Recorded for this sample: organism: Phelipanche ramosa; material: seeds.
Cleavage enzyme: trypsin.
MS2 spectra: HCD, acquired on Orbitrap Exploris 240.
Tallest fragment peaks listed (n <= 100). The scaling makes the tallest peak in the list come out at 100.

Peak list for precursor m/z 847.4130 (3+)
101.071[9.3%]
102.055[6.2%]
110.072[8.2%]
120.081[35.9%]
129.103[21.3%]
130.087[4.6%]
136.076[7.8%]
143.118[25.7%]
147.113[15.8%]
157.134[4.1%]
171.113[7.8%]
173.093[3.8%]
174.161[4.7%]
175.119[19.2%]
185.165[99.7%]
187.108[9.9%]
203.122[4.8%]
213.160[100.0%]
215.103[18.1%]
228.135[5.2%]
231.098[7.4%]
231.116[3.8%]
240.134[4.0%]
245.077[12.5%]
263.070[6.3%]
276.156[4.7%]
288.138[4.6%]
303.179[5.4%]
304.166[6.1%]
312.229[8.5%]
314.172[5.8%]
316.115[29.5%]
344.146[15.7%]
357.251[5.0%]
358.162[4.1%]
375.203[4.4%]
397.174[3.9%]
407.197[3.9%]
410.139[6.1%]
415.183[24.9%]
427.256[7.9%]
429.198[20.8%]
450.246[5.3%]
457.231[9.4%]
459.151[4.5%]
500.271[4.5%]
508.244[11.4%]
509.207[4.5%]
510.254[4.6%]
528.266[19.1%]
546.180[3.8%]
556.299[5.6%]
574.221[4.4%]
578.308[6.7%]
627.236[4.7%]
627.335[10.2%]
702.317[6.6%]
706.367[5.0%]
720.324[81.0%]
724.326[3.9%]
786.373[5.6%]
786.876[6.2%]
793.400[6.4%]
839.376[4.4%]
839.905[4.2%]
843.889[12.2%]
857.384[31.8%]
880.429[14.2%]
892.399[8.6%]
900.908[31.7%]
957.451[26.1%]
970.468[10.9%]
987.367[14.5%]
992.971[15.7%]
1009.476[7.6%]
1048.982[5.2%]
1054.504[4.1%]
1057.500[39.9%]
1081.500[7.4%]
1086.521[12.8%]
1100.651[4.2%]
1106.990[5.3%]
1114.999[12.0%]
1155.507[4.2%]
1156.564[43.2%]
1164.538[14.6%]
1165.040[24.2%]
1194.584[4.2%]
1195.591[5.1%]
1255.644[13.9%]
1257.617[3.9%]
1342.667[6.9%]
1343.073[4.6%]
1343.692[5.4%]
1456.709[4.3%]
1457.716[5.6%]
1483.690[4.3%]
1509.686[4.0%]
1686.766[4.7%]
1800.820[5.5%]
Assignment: LVVDEAINDDNSVVSLHPDTMEK - almost certain
Mods: none
Theoretical neutral mass: 2539.2112 Da
Precursor error: +2.3 ppm
Matched intensity: 70%
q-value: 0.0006
Precursor neutral mass: 2539.217 Da
Explained peaks: 102.055 = immonium E, 110.072 = immonium H, 129.103 = y_1-H2O+, 130.087 = y_1-NH3+, 147.113 = y_1+, 185.165 = a_2+, 187.108 = int SV, 213.160 = b_2+, 215.103 = int VD, 228.135 = int IN, 245.077 = int DE, 276.156 = y_2+, 312.229 = b_3+, 314.172 = int VVD, 316.115 = int DEA, 344.146 = int VDE, 407.197 = y_3+, 415.183 = int VDEA, 427.256 = b_4+, 429.198 = y_7++, 459.151 = int NDDN, 508.244 = y_4+, 556.299 = b_5+, 574.221 = int PDTME, 627.335 = b_6+, 702.317 = y_6-H2O+, 720.324 = y_6+, 786.373 = y_14++, 786.876 = y_14++ isotope, 839.376 = y_7-H2O+, 843.889 = y_15++, 857.384 = y_7+, 892.399 = y_16-NH3++, 900.908 = y_16++, 957.451 = y_17++, 970.468 = y_8+, 992.971 = y_18++, 1048.982 = y_19-NH3++, 1057.500 = y_9+, 1114.999 = y_20++, 1156.564 = y_10+, 1164.538 = y_21++, 1165.040 = y_21++ isotope, 1255.644 = y_11+, 1342.667 = y_12+, 1456.709 = y_13+, 1457.716 = y_13+ isotope, 1686.766 = y_15+, 1800.820 = y_16+